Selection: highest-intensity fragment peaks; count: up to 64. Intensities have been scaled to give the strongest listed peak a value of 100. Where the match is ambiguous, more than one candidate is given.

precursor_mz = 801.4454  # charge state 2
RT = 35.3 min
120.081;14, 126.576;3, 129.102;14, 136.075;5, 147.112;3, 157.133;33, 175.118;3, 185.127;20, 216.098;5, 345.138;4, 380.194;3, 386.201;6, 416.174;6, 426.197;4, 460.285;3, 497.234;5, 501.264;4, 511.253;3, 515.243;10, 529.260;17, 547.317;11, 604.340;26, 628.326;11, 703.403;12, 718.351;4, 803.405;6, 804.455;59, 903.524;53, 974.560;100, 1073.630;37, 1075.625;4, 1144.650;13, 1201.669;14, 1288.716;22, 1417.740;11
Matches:
- AIESGAVAVTVGSALTR (0.99)
Molecular formula: C68H120N20O24
Mass error: -1.4 ppm
Bond coverage: 12 of 16
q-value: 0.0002
Protein: Putative N-acetylmannosamine-6-phosphate 2-epimerase (nanE, Q9KR62)
Residues whose order the peaks leave open: A1-I2, S4-G5, A14-T16
Matched peaks: 175.118 y1, 460.285 y4, 547.317 y5, 604.340 y6, 703.403 y7, 804.455 y8, 903.524 y9, 974.560 y10, 1073.630 y11, 1144.650 y12, 1288.716 y14, 185.127 b2, 529.260 b6, 628.326 b7, 511.253 b6-H2O, 157.133 a2, 501.264 a6, 216.098 internal SGA, 345.138 internal ESGA

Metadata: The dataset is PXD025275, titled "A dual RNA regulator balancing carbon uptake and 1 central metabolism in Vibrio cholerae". The sample was prepared from Vibrio cholerae O1 biovar El Tor str. N16961. The digestion used trypsin. Mass spectrometer: Q Exactive Plus. Fragmentation method: HCD.